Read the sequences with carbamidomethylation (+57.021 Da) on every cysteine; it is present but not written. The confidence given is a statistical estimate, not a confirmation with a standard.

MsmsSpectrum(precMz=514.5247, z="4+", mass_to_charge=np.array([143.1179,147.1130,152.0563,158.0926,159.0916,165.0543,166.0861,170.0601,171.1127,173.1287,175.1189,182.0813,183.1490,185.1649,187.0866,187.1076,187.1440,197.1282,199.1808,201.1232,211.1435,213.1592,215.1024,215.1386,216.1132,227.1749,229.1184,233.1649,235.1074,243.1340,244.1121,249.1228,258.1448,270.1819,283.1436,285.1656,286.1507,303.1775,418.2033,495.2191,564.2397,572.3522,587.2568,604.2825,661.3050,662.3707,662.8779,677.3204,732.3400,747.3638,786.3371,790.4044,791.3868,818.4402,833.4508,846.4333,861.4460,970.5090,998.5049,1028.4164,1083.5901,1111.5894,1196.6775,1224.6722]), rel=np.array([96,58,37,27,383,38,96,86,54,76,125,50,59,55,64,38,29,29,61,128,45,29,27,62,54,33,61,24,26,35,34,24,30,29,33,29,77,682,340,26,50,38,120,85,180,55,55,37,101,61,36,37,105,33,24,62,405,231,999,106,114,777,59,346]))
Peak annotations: 175.1189 is y_1, 303.1775 is y_2, 418.2033 is y_3, 604.2825 is y_4, 661.3050 is y_5, 732.3400 is y_6, 564.2397 is b_4, 677.3204 is b_5, 790.4044 is b_6, 861.4460 is b_7, 998.5049 is b_8, 1111.5894 is b_9, 1224.6722 is b_10, 662.3707 is b_11^2, 158.0926 is y_1-NH3, 285.1656 is y_2-H2O, 286.1507 is y_2-NH3, 587.2568 is y_4-NH3, 833.4508 is a_7, 970.5090 is a_8, 1083.5901 is a_9, 1196.6775 is a_10, 143.1179 is internal VA-CO, 171.1127 is internal VA, 185.1649 is internal IV-CO, 199.1808 is internal LL-CO, 201.1232 is internal DL-CO, 213.1592 is internal IV, 227.1749 is internal LL, 229.1184 is internal DL, 159.0916 is immonium W, 662.8779 is b_11^2 13C
Peptide call: YREDLLAHLIVAGWDQR
Reliability: 0.99
Chemical formula: C93H143N27O26 | Calculated mass: 2054.0698 Da | Intensity explained: 79% | Backbone bonds with an ion: 13 of 16 | Precursor neutral mass: 2054.070 Da | Stretches of unproven order: Y1-D4

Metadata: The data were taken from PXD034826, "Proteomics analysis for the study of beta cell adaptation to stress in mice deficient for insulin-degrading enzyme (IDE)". Sample source (organism): Mus musculus. Experimental condition: strain: NOD; material: pancreatic islets. enzyme=trypsin. Measurements were performed with timsTOF as the instrument. Multiply charged fragments may be listed at their singly charged m/z, since the data were charge-deconvoluted.